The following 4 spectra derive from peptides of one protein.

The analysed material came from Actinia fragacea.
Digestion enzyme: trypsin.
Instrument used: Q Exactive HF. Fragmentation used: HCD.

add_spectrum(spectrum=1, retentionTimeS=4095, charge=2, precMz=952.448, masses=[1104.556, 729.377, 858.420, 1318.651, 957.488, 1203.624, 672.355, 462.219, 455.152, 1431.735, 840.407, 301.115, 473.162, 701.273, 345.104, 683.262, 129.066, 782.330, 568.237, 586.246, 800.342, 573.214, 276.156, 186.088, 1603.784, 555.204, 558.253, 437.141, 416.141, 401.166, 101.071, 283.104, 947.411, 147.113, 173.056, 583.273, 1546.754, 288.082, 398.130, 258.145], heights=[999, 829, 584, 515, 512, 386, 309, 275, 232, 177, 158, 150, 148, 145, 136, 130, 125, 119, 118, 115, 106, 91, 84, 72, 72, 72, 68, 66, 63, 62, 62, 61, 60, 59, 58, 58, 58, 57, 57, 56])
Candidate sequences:
1. GAGDGDLDVFVEGPLGEEK | 0.99
Identified fragments: y10 at 1104.556, y7 at 729.377, y8 at 858.420, y12 at 1318.651, y9 at 957.488, y11 at 1203.624, y6 at 672.355, y4 at 462.219, b6-H2O at 455.152, y13 at 1431.735, y8-H2O at 840.407, b4 at 301.115, b6 at 473.162, b8 at 701.273, GDGD internal at 345.104, b8-H2O at 683.262, b2 at 129.066, b9-H2O at 782.330, b7-H2O at 568.237, b7 at 586.246, b9 at 800.342, y2 at 276.156, b3 at 186.088, y15 at 1603.784, a7 at 558.253, DGDL internal at 401.166, a2 at 101.071, b4-H2O at 283.104, b10 at 947.411, y1 at 147.113, GD internal at 173.056, y14 at 1546.754, DGD internal at 288.082, y2-H2O at 258.145

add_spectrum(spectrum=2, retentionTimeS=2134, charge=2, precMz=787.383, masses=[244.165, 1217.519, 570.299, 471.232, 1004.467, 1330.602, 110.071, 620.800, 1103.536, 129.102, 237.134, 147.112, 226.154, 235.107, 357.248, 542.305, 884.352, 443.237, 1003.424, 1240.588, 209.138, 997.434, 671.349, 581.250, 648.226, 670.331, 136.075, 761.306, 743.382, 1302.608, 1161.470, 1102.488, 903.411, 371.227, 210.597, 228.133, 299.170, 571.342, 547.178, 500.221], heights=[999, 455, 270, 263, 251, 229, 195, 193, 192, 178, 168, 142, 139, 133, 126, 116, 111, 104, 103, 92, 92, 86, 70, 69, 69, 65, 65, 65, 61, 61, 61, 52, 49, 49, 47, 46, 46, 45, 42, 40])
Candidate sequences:
1. YAVHVTC(cam)GDVDIPK | 0.99
Identified fragments: y2 at 244.165, b11 at 1217.519, b5 at 570.299, b4 at 471.232, y9 at 1004.467, b12 at 1330.602, imm H at 110.071, y11²⁺ at 620.800, y10 at 1103.536, y1-H2O at 129.102, VH internal at 237.134, y1 at 147.112, y2-H2O at 226.154, b2 at 235.107, y3 at 357.248, a5 at 542.305, a4 at 443.237, b9 at 1003.424, y11 at 1240.588, VH-CO internal at 209.138, b6 at 671.349, y12²⁺ at 670.331, imm Y at 136.075, a12 at 1302.608, b10 at 1102.488, y8 at 903.411, y5 at 571.342

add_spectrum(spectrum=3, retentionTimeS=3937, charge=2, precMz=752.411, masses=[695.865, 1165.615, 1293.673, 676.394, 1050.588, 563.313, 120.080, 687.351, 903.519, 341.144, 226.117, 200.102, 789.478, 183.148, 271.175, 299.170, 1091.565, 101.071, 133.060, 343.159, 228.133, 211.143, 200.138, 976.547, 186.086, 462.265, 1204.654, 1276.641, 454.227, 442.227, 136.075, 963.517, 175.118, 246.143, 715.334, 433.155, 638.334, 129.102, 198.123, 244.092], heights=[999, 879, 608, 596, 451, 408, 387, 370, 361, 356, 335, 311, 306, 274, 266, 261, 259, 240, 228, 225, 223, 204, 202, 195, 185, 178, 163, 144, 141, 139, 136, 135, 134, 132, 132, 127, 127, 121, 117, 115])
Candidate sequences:
1. LPQDFNLLTSSLR | 0.99
Identified fragments: y12²⁺ at 695.865, y10 at 1165.615, y11 at 1293.673, y6 at 676.394, y9 at 1050.588, y5 at 563.313, imm F at 120.080, y12-NH3²⁺ at 687.351, y8 at 903.519, PQD internal at 341.144, PQ internal at 226.117, y7 at 789.478, a2 at 183.148, y2-NH3 at 271.175, imm Q at 101.071, NL internal at 228.133, b2 at 211.143, NL-CO internal at 200.138, y4 at 462.265, y11-NH3 at 1276.641, b4 at 454.227, y1 at 175.118, b6 at 715.334, y11-H2O²⁺ at 638.334, PQ-CO internal at 198.123, QD internal at 244.092

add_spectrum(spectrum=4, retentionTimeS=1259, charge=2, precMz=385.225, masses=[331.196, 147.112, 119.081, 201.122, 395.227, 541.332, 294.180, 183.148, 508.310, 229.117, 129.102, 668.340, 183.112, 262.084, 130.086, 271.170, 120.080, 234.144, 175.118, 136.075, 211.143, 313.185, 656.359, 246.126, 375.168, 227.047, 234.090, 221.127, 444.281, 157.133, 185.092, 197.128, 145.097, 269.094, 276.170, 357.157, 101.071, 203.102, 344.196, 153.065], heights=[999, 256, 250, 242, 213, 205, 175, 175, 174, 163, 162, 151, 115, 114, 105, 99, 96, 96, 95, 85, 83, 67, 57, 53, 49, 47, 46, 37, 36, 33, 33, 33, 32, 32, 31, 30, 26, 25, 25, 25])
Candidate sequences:
1. IDPIPSK | 0.99
Identified fragments: y3 at 331.196, y1 at 147.112, a2 at 201.122, PIPS internal at 395.227, y5 at 541.332, PI-CO internal at 183.148, b2 at 229.117, y1-H2O at 129.102, y1-NH3 at 130.086, y5²⁺ at 271.170, y2 at 234.144, PI internal at 211.143, y3-H2O at 313.185, y6 at 656.359, y4 at 444.281, PS internal at 185.092

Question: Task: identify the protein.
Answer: Filamin-A-like (LOC116305872, A0A6P8IWE9, Actinia tenebrosa).